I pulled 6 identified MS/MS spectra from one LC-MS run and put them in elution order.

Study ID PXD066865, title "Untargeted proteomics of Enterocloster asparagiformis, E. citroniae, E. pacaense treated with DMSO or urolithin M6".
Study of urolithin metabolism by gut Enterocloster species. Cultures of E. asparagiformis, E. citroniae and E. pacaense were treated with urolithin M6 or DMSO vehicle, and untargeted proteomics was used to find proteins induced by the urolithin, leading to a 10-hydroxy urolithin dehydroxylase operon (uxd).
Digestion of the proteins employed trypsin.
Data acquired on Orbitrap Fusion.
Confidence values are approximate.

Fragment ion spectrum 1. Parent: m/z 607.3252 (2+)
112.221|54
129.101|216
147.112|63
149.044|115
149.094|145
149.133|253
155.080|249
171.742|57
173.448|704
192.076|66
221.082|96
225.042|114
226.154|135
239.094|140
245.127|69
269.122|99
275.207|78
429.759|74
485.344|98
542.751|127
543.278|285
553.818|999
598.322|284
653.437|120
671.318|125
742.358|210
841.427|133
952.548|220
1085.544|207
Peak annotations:
- 671.318: y6
- 742.358: y7
- 841.427: y8
- 1085.544: y10
- 543.278: y10²⁺
- 226.154: b2
- 598.322: precursor-H2O²⁺
Best match: KPFVASHSNAR - 0.95
PTMs: none
Theoretical neutral mass: 1212.6364 Da
Precursor neutral mass: 1212.636 Da

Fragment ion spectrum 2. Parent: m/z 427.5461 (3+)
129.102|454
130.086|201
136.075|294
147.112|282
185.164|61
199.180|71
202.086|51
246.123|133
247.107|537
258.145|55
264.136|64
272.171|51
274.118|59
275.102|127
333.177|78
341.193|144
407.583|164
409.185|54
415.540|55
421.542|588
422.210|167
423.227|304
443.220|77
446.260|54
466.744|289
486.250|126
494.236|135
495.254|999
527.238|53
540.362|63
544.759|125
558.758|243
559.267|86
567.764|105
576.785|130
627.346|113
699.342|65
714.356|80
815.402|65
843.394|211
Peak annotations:
- 147.112: y1
- 333.177: y3
- 446.260: y4
- 423.227: y8²⁺
- 466.744: y9²⁺
- 495.254: y10²⁺
- 576.785: y11²⁺
- 567.764: b11²⁺
- 129.102: y1-H2O
- 130.086: y1-NH3
- 258.145: y2-H2O
- 486.250: y10-H2O²⁺
- 274.118: b2-H2O
- 275.102: b2-NH3
- 409.185: b8-H2O²⁺
- 494.236: b10-H2O²⁺
- 558.758: b11-H2O²⁺
- 264.136: a2
- 421.542: precursor-H2O³⁺
- 136.075: Imm-Y
Best match: QYGSGGRELGEK - 0.99
PTMs: none
Theoretical neutral mass: 1279.6157 Da
Precursor neutral mass: 1279.616 Da

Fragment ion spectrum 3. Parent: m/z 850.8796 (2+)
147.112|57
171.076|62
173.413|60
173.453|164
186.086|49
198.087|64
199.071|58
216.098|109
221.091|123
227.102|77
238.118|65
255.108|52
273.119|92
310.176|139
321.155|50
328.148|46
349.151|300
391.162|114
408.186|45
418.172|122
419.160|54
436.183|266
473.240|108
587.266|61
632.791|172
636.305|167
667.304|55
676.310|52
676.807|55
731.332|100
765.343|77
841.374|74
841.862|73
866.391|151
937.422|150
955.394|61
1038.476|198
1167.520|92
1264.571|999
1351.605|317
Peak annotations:
- 147.112: y1
- 310.176: y2
- 473.240: y3
- 636.305: y4
- 765.343: y5
- 866.391: y6
- 937.422: y7
- 1038.476: y8
- 1167.520: y9
- 1264.571: y10
- 632.791: y10²⁺
- 1351.605: y11
- 676.310: y11²⁺
- 221.091: b2
- 349.151: b3
- 436.183: b4
- 667.304: y11-H2O²⁺
- 731.332: y12-H2O²⁺
- 418.172: b4-H2O
- 419.160: b4-NH3
- 321.155: a3
- 408.186: a4
- 841.374: precursor-H2O²⁺
- 841.862: precursor-NH3²⁺
- 186.086: int. GQ
- 198.087: int. QS-H2O
- 216.098: int. QS
- 227.102: int. PE
- 255.108: int. GQS-H2O
- 273.119: int. GQS
- 328.148: int. PET
- 676.807: y11²⁺ M+1
Best match: YGQSPETATEYYYK selected as M+1 - 0.90
PTMs: none
Theoretical neutral mass: 1698.7413 Da
Precursor neutral mass: 1699.745 Da (M+1 peak)

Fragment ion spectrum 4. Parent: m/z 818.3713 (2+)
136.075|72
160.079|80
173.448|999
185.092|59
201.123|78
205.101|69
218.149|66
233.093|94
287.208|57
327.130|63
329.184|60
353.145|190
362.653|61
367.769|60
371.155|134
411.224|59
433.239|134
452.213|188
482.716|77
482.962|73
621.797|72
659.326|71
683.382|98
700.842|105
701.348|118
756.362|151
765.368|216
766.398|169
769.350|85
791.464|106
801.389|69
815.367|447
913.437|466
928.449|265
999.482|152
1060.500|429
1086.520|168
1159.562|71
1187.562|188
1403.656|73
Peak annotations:
- 815.367: y6
- 928.449: y7
- 999.482: y8
- 1086.520: y9
- 1187.562: y10
- 1403.656: y12
- 233.093: b2
- 205.101: a2
- 136.075: Imm-Y
Best match: MTSETSAIGEQYYR - 0.90
PTMs: none
Theoretical neutral mass: 1634.7246 Da
Protein: Cytidylate kinase (CLOSTASPAR_05674, C0D8S5)
Species: [Clostridium] asparagiforme
Precursor neutral mass: 1634.728 Da

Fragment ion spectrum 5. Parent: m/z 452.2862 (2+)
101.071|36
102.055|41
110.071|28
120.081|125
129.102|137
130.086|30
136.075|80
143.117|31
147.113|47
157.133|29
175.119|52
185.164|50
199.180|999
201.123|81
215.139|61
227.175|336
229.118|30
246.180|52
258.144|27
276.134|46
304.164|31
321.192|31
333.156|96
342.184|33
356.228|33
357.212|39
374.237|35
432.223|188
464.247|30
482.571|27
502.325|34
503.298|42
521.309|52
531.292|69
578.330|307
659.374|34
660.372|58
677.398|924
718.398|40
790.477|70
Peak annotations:
- 147.113: y1
- 246.180: y2
- 374.237: y3
- 521.309: y4
- 578.330: y5
- 677.398: y6
- 790.477: y7
- 227.175: b2
- 129.102: y1-H2O
- 130.086: y1-NH3
- 356.228: y3-H2O
- 357.212: y3-NH3
- 503.298: y4-H2O
- 660.372: y6-NH3
- 199.180: a2
- 276.134: int. FQ
- 304.164: int. VGF
- 333.156: int. GFQ
- 432.223: int. VGFQ
- 101.071: Imm-Q
- 120.081: Imm-F
Best match: LIVGFQVK - 0.99
PTMs: none
Theoretical neutral mass: 902.5589 Da
Protein: Histidine biosynthesis bifunctional protein HisIE (hisE, C0D0I0)
Species: [Clostridium] asparagiforme
Precursor neutral mass: 902.558 Da

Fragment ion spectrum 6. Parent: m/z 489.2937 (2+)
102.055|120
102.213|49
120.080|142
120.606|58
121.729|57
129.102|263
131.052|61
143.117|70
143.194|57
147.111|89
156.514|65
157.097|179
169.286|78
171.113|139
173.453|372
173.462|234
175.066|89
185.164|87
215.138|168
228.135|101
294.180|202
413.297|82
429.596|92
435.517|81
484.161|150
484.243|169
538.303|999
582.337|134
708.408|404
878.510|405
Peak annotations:
- 147.111: y1
- 294.180: y2
- 538.303: y4
- 708.408: y6
- 878.510: y8
- 157.097: b2
- 129.102: a2
- 143.117: int. GL-CO
- 171.113: int. GL
- 228.135: int. GLG
- 120.080: Imm-F
Best match: VGLGIPFFK - 0.95
PTMs: none
Theoretical neutral mass: 976.5746 Da
Precursor neutral mass: 976.573 Da